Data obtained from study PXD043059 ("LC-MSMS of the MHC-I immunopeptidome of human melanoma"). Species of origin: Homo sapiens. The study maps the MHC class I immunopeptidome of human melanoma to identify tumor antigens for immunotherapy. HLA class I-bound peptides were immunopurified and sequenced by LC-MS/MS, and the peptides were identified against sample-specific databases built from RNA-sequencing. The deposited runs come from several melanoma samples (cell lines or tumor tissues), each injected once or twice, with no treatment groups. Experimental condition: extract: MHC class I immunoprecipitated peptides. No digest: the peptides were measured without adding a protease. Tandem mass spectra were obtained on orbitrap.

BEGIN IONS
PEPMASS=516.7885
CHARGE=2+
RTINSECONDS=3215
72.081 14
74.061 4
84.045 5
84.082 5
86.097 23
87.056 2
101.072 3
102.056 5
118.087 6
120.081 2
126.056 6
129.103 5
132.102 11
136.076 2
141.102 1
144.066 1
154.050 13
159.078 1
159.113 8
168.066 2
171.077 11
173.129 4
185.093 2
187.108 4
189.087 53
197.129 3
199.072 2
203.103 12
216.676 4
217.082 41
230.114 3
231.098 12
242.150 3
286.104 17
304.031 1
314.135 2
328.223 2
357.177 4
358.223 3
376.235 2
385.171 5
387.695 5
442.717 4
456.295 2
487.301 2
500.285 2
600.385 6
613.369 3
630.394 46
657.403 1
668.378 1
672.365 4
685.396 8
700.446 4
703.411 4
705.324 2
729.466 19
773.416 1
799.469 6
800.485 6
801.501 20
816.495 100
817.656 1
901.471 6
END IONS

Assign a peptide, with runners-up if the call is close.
{"SESVLRTQI": 0.99}

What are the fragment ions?
72.081 is immonium V, 74.061 is immonium T, 84.045 is immonium E-H2O, 86.097 is immonium L/I, 101.072 is immonium Q, 102.056 is immonium E, 132.102 is y1, 159.113 is internal SV-CO, 187.108 is internal SV, 189.087 is a2, 199.072 is b2-H2O, 217.082 is b2, 230.114 is internal TQ, 242.150 is y2-H2O, 286.104 is b3-H2O, 385.171 is b4-H2O, 456.295 is internal SVLR, 500.285 is y4-NH3, 613.369 is y5-NH3, 630.394 is y5, 672.365 is b6, 729.466 is y6, 773.416 is b7, 799.469 is y7-NH3, 816.495 is y7, 901.471 is b8

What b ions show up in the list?
b2, b6, b7 and b8.